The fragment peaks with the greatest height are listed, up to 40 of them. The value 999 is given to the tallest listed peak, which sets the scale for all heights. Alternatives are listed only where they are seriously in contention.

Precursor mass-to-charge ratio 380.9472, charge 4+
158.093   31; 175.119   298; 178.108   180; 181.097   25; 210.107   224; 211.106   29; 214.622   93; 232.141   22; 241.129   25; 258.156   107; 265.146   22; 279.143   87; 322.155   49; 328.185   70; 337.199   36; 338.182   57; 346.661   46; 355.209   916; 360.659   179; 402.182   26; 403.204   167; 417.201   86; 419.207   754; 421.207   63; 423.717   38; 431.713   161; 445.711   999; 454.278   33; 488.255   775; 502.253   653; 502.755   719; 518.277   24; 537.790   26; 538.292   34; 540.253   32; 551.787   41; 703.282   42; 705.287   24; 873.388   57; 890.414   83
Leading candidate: RRDEM[Dioxidation]LGLVPM[Oxidation]R, probable, 90%
Modifications: dioxidation on M5 and oxidation on M11
Monoisotopic mass: 1519.7599 Da
Share of listed intensity explained: 78%
Bonds covered: 9 of 11
Protein: DNA repair protein RAD50 (RAD50, Q92878)
Organism: Homo sapiens
Measured neutral mass: 1519.760 Da
Order not shown by the fragments: R1-D3
Assignments:
| m/z | ion |
|---|---|
| 445.711 | b7^2+ |
| 355.209 | y3-CH4SO |
| 419.207 | y3 |
| 502.755 | b8^2+ isotope |
| 502.253 | b8^2+ |
| 175.119 | y1 |
| 210.107 | y3^2+ |
| 178.108 | y3-CH4SO^2+ |
| 360.659 | b5^2+ |
| 258.156 | y2-CH4SO |
| 214.622 | b3^2+ |
| 279.143 | b4^2+ |
| 417.201 | b6^2+ |
| 890.414 | b7 |
| 873.388 | b7-NH3 |
| 322.155 | y2 |
| 703.282 | b5-NH3 |
| 551.787 | b9^2+ |
| 454.278 | y4-CH4SO |
| 540.253 | b4-NH3 |
| 158.093 | y1-NH3 |
| 402.182 | y3-NH3 |
| 518.277 | y4 |

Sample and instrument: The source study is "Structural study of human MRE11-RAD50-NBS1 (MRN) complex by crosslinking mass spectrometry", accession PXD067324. Source species: Homo sapiens. Sample details: material: purified recombinant MRN complex with ATM and DNA; strain: Expi293F (expression host); treatment: BS3 crosslinking with 80 bp dsDNA, ATP and ATM; extract: in-gel trypsin digest. enzyme=trypsin. Measured on Orbitrap Exploris 480. Processing: isotope clusters collapsed and converted to charge 1; other peaks left as measured.